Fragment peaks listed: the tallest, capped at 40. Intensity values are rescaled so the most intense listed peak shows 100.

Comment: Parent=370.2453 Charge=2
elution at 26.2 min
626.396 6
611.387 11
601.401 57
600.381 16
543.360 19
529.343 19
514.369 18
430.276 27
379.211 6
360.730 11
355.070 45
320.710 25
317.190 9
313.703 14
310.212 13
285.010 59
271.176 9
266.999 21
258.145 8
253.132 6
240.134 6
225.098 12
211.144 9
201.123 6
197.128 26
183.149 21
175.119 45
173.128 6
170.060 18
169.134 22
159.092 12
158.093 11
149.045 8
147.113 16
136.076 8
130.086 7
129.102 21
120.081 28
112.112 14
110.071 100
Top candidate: LPLGIAR
How sure: 25%
Could also be: LPGIIAR - 10%; LPGILAR - 10%; LPGLLAR - 10%; something else - 45%
Neutral mass: 738.476 Da
Ions assigned (best match): 175.12: y1 | 529.34: y5 | 626.40: y6 | 313.70: y6++ | 211.14: b2 | 158.09: y1-NH3 | 183.15: a2

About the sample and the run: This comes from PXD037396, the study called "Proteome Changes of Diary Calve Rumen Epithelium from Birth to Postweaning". The sample was taken from Bos taurus. The sample: strain: Holstein; material: rumen epithelium. Digestion: trypsin. Fragmentation: HCD; instrument: Q Exactive HF.